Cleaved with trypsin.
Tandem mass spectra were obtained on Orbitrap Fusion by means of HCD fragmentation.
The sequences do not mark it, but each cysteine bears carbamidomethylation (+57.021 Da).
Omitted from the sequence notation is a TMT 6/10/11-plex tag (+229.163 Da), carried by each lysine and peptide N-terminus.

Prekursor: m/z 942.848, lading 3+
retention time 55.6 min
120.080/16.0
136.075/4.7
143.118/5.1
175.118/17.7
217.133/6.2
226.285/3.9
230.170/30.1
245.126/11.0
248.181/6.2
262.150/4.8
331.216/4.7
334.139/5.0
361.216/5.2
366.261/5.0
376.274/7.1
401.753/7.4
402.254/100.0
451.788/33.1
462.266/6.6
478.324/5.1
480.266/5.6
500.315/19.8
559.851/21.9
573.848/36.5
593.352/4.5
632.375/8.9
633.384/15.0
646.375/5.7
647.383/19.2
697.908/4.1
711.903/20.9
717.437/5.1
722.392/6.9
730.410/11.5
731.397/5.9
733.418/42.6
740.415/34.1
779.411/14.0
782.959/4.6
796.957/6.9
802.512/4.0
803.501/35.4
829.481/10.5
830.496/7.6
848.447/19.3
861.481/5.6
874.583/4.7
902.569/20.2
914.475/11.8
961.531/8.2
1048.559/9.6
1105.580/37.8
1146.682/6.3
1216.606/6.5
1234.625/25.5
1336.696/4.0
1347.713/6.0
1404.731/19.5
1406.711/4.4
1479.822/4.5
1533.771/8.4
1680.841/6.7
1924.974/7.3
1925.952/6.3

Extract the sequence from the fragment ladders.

Precursor neutral mass is 2825.522 Da (m/z 942.848, charge state 3+).

y fragments, read from the C-terminus, starting with one water and one proton (19.018):
y1 175.118: +156.100 = R
y2 262.150: +87.032 = S
y3 361.216: +99.066 = V
y4 462.266: +101.050 = T
y6 632.375: +170.109 = possibly A + V, or G + L/I
y7 733.418: +101.043 = T
y8 848.447: +115.029 = D
y9 961.531: +113.084 = L/I
y10 1048.559: +87.028 = S
y11 1105.580: +57.021 = G
y12 1234.625: +129.045 = E
y13 1347.713: +113.088 = L/I
y14 1404.731: +57.018 = G
y15 1533.771: +129.040 = E
y16 1680.841: +147.070 = F
y18 1924.974: +244.133 = possibly F + P, or L/I + M
What is left from the last y ion to MH+: 901.56 = a stretch that the mass alone does not identify

Start at 1.007 (a proton) and follow the b series from the N-terminus:
b1 331.216: +330.209 = T with the terminal +229.16
b3 803.501: +472.285 = possibly D + K(+229.16)
b4 902.569: +99.068 = V
b6 1146.682: +244.113 = possibly F + P, or L/I + M
b? 1479.822: +333.140 = possibly F + W

That gives T{472.285}V{244.113}FEGLEGSLDT{170.109}TVSR; these steps do not settle the rest. I and L are not distinguished.

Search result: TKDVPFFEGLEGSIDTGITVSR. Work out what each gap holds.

472.285 Da is K[+229.1629]D, whose residues add up to 472.285.
244.113 Da is PF, whose residues add up to 244.121.
170.109 Da is GI, whose residues add up to 170.106.
The whole peptide comes to 2825.522 Da, against 2825.522 measured.

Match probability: 0.99
Ions assigned: imm F at 120.080; y1 at 175.118; intact tag at 230.170; y2-NH3 at 245.126; y2 at 262.150; b1 at 331.216; internal FEG at 334.139; y3 at 361.216; b3(2+) at 402.254; b4(2+) at 451.788; y4 at 462.266; b5(2+) at 500.315; b6(2+) at 573.848; y6 at 632.375; b7(2+) at 647.383; b8(2+) at 711.903; y7 at 733.418; b9(2+) at 740.415; b10(2+) at 796.957; b3 at 803.501; y8 at 848.447; b11(2+) at 861.481; b4 at 902.569; y9 at 961.531; y10 at 1048.559; y11 at 1105.580; b6 at 1146.682; y12-H2O at 1216.606; y12 at 1234.625; y13 at 1347.713; y14 at 1404.731; b9 at 1479.822; y15 at 1533.771; y16 at 1680.841; y18 at 1924.974